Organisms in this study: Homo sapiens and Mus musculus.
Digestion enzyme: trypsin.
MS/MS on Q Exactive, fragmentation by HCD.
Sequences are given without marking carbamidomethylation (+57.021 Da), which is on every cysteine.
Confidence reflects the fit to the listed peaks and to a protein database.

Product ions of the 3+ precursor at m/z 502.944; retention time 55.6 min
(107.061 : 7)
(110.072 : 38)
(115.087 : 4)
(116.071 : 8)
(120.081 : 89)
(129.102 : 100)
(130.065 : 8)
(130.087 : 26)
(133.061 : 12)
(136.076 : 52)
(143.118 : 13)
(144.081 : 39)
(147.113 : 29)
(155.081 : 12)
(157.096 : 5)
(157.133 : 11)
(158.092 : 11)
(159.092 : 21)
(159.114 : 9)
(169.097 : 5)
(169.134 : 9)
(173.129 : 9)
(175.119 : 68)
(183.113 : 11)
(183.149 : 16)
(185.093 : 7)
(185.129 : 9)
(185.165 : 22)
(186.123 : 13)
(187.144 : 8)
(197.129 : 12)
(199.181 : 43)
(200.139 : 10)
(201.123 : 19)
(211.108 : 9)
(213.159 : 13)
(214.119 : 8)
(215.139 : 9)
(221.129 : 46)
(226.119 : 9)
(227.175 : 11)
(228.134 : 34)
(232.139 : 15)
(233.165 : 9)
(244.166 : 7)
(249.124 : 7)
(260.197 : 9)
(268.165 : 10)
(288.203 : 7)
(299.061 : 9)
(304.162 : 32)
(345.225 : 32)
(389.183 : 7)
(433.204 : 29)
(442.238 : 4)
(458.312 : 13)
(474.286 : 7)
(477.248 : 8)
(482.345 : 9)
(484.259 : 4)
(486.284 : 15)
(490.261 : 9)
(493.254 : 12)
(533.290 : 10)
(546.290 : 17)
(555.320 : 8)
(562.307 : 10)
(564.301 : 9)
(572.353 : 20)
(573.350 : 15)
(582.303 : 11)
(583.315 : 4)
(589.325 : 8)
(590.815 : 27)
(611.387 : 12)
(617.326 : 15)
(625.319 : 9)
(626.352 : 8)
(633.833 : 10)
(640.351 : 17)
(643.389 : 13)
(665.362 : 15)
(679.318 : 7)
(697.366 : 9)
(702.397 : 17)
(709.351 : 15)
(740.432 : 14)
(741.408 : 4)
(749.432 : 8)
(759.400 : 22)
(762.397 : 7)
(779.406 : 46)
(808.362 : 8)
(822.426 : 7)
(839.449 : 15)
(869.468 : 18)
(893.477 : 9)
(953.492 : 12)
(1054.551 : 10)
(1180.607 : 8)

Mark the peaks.
110.07: imm. H, 158.09: y1-NH3, 159.09: imm. W, 175.12: y1, 200.14: a2, 211.11: b2-NH3, 214.12: internal VGG, 228.13: b2, 474.29: y3, 477.25: y7(2+), 562.31: y9(2+), 573.35: y4, 582.30: y10-NH3(2+), 590.82: y10(2+), 640.35: y11(2+), 697.37: y12(2+), 702.40: y5, 822.43: y6-NH3, 839.45: y6, 953.49: y7, 1180.61: y10

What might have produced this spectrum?
INVGGLNHEVLWR (high, 99%)

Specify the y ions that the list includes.
y1, y3, y4, y5, y6, y7, y9, y10, y11 and y12.

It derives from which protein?
Potassium voltage-gated channel subfamily B member 2 (KCNB2, Q92953, Homo sapiens), residues 39 to 51 (not unique: other genes encoding it, 1).

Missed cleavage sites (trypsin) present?
None were missed.

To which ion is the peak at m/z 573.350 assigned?
At m/z 573.350 the ion is y4, which denotes the last 4 residues (VLWR), charge 1+.